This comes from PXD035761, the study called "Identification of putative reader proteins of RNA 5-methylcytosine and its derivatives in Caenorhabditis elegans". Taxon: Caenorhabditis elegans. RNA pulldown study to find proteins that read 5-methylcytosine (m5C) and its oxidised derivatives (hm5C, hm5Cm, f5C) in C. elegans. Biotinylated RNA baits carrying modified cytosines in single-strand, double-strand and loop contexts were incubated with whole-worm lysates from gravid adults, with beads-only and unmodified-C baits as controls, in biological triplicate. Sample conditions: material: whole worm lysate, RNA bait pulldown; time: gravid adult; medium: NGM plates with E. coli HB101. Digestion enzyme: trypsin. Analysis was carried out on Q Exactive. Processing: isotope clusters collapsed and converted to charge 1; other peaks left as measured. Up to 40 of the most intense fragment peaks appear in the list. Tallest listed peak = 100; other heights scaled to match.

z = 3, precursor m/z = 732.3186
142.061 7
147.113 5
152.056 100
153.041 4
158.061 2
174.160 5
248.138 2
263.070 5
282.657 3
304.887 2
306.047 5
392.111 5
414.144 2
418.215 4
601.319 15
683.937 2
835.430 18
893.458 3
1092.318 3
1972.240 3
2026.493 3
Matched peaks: y7 = 835.430, y5 = 601.319, y1 = 147.113, b2 = 263.070, b3 = 392.111, y7 2+ = 418.215
Proposed sequence: M[Oxidation]DEVEFC[Carbamidomethyl]GYNVPHPLEDK
Chance of being right: 0.90
Elemental formula: C95H139N23O33S2; Theoretical neutral mass: 2193.9347 Da; Precursor mass error: -0.3 ppm; Matched intensity: 26%; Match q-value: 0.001; Protein match: Probable DNA-directed RNA polymerases I and III subunit RPAC2 (rpac-19, P34476); Protein positions: 83-100; Species: Caenorhabditis elegans; Observed mass: 2193.934 Da